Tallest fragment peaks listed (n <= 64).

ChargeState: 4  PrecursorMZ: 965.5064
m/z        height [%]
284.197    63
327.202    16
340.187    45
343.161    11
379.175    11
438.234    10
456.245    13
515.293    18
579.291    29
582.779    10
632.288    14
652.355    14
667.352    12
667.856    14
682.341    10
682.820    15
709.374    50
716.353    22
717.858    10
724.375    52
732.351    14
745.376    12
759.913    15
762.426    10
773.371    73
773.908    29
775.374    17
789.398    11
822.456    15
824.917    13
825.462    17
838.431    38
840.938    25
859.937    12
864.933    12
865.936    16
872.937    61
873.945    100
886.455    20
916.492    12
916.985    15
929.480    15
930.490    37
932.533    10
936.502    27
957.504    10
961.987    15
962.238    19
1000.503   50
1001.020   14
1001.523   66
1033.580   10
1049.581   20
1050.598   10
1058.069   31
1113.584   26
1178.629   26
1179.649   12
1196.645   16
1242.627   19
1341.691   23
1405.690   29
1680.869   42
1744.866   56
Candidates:
1) GLIVNAGHGLTYHNVEAIAALPEIYELNIGHSIM(ox)GR	0.99
Modified residues: oxidation on M34
Formula: C172H272N48O51S
Calculated mass: 3857.9887 Da
Intensity explained: 81%
Bonds covered: 22 of 35
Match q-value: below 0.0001
Organism: Aliivibrio salmonicida
Measured neutral mass: 3857.996 Da
Stretches of unproven order: G1-I3, V4-H8, G9-L10, P22-I24, S32-I33, M34-R36
Annotated peaks: 284.197 -> b3 | 327.202 -> int(IVN) | 340.187 -> int(LPE) | 343.161 -> int(NVE) | 379.175 -> y3 | 515.293 -> y5-CH4SO | 579.291 -> y5 | 632.288 -> int(PEIYE) | 652.355 -> y6-CH4SO | 667.352 -> b13++ | 667.856 -> b13++ M+1 | 709.374 -> y7-CH4SO | 716.353 -> y6 | 724.375 -> b14++ | 745.376 -> int(PEIYEL) | 762.426 -> b8 | 773.371 -> y7 | 773.908 -> b15++ | 822.456 -> y8-CH4SO | 838.431 -> b16++ | 840.938 -> y15-CH4SO++ | 872.937 -> y15++ | 873.945 -> b17++ | 886.455 -> y8 | 929.480 -> y16++ | 930.490 -> b18++ | 932.533 -> b10 | 936.502 -> y9-CH4SO | 957.504 -> b19-NH3++ | 1000.503 -> y9 | 1001.523 -> b20++ | 1033.580 -> b11 | 1049.581 -> y10-CH4SO | 1058.069 -> b21++ | 1113.584 -> y10 | 1178.629 -> b12-H2O | 1196.645 -> b12 | 1242.627 -> y11 | 1341.691 -> y12-CH4SO | 1405.690 -> y12 | 1680.869 -> y15-CH4SO | 1744.866 -> y15

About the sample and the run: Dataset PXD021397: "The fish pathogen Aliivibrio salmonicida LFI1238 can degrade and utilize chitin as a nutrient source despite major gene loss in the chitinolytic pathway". Source species: Aliivibrio salmonicida LFI1238. Recorded for this sample: strain: LFI1238; medium: minimal medium with 1% beta-chitin as sole carbon source; time: mid-exponential phase. Proteins were cut into peptides with trypsin. Spectra were recorded on Q Exactive using HCD fragmentation.